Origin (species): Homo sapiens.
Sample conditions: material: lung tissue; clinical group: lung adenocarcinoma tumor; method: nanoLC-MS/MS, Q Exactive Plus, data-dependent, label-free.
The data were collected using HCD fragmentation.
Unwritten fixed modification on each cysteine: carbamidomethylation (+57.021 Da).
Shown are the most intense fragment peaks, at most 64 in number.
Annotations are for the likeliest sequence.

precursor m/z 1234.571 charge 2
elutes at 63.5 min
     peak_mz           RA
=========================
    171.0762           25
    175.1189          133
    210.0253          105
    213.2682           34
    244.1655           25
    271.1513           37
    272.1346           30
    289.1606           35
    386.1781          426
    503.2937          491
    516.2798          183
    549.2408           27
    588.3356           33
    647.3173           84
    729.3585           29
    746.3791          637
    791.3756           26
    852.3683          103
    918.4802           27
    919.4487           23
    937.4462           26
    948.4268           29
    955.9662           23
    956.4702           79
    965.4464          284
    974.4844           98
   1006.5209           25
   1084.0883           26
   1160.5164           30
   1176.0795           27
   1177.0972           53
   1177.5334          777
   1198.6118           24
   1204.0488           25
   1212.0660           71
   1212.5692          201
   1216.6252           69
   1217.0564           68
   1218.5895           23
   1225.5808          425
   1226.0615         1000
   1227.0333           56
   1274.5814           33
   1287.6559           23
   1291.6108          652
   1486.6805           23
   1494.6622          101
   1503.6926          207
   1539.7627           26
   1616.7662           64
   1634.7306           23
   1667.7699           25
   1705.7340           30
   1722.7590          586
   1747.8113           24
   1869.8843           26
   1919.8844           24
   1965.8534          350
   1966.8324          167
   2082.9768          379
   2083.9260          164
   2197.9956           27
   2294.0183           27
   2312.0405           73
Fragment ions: 175.1189 [y1] | 289.1606 [y2] | 503.2937 [y4] | 746.3791 [y6] | 974.4844 [y8] | 1291.6108 [y11] | 1503.6926 [y13] | 1616.7662 [y14] | 1747.8113 [y15] | 1919.8844 [y17] | 2082.9768 [y18] | 2197.9956 [y19] | 2312.0405 [y20] | 271.1513 [b2] | 386.1781 [b3] | 549.2408 [b4] | 852.3683 [b7] | 965.4464 [b8] | 1177.5334 [b10] | 1494.6622 [b13] | 1722.7590 [b15] | 1965.8534 [b17] | 2294.0183 [b20] | 272.1346 [y2-NH3] | 729.3585 [y6-NH3] | 956.4702 [y8-H2O] | 1274.5814 [y11-NH3] | 1486.6805 [y13-NH3] | 948.4268 [b8-NH3] | 1160.5164 [b10-NH3] | 1705.7340 [b15-NH3] | 1225.5808 [prec-H2O^2+] | 1226.0615 [prec-NH3^2+]
Suggested sequence: RNDYATMLPDSTEIDQDTINR, near certain
PTMs: none; Theoretical neutral mass: 2467.1285 Da; Intensity explained: 81%; Backbone bonds with an ion: 13 of 20; Protein: Collagen alpha-2(VI) chain (COL6A2, P12110); Position in protein: 213-233; Taxon: Homo sapiens; Precursor neutral mass: 2467.127 Da; Stretches of unproven order: A5-T6, P9-D10, S11-E13, I14-D15, Q16-D17, T18-I19